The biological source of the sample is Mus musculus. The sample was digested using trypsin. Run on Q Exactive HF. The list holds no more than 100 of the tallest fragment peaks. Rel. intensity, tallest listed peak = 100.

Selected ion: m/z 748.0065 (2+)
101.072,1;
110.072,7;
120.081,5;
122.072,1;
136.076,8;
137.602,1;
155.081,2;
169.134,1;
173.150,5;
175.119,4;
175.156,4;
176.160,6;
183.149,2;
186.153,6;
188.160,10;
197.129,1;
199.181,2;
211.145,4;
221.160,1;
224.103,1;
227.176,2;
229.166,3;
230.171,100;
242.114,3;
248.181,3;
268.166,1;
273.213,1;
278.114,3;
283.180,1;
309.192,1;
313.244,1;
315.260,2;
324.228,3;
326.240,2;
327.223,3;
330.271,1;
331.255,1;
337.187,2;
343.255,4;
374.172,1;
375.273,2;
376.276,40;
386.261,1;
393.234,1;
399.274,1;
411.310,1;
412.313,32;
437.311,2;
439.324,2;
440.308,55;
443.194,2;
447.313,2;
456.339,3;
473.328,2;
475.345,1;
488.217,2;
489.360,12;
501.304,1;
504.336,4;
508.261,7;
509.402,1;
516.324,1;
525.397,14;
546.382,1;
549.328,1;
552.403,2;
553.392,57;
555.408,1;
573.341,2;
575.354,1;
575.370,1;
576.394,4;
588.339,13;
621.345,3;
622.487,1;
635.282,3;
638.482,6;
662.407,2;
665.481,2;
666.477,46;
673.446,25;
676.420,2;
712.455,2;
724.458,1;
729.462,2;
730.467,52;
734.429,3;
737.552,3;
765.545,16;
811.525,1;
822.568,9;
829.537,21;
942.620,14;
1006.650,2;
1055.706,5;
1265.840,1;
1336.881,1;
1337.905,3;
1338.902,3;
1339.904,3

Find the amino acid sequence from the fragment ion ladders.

Precursor record: m/z 748.0065 | charge 2+ | neutral mass 1493.998 Da.

y ions in order from the C-terminus, measured from water plus a proton (19.018):
y1 376.276: +357.258 = K(+229.16)
y2 489.360: +113.084 = L/I
y3 576.394: +87.034 = S
y4 673.446: +97.052 = P
y5 730.467: +57.021 = G
y6 829.537: +99.070 = V
y7 942.620: +113.083 = L/I
y8 1055.706: +113.086 = L/I
From the last y ion to the intact peptide (MH+): 439.30 = maybe L/I + P, after taking off the terminal +229.16; order not shown

b series read N-terminus first; origin at a proton (1.007):
b1 327.223: +326.216 = P with the terminal +229.16
b2 440.308: +113.085 = L/I
b3 553.392: +113.084 = L/I
b4 666.477: +113.085 = L/I
b5 765.545: +99.068 = V
b6 822.568: +57.023 = G
b8 1006.650: +184.082 = maybe P + S; order not shown
Spacing between the final b ion and MH+ minus water: 470.35 = maybe K(+229.16) + L/I; order not shown

With a calculated mass of 1493.995 Da, [TMT6plex]-PIILVGPSLK[TMT6plex] is the matched peptide. Note that the steps do not separate L from I.

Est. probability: 0.99
Peaks accounted for:
- 155.081: internal-GP
- 199.181: internal-II-CO
- 224.103: internal-GPS-H2O
- 227.176: internal-II
- 230.171: tag ion
- 242.114: internal-GPS
- 327.223: b1
- 376.276: y1
- 412.313: a2
- 440.308: b2
- 489.360: y2
- 525.397: a3
- 553.392: b3
- 576.394: y3
- 638.482: a4
- 666.477: b4
- 673.446: y4
- 712.455: y5-H2O
- 730.467: y5
- 737.552: a5
- 765.545: b5
- 811.525: y6-H2O
- 822.568: b6
- 829.537: y6
- 942.620: y7
- 1006.650: b8
- 1055.706: y8